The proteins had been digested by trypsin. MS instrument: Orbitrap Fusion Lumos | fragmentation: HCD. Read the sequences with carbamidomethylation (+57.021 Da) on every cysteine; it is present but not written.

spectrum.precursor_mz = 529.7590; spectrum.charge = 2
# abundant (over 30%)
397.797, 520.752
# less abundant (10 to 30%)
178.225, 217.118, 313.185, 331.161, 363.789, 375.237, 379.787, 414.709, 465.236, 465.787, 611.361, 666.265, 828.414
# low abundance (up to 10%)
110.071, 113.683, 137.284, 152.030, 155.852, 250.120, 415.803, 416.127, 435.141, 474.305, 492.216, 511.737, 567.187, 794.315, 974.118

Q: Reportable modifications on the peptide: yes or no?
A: No modifications to list.

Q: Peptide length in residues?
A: 9 residues long.

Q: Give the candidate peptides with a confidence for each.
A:
#1 ETGCHVLSR (prob. 99%)

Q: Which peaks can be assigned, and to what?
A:
375.237,y(3)
474.305,y(4)
611.361,y(5)
828.414,y(7)
414.709,y(7)^2
465.236,y(8)^2
567.187,b(5)-H2O
666.265,b(6)-H2O
520.752,precursor-H2O^2
110.071,imm H

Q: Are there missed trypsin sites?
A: None present.

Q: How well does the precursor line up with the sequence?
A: Calculated m/z 529.7560 implies an error of +5.6 ppm.

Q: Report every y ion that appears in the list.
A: y3, y4, y5, y7 and y8.

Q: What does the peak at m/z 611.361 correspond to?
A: The m/z 611.361 peak is y(5), meaning the last 5 residues (HVLSR), charge 1+.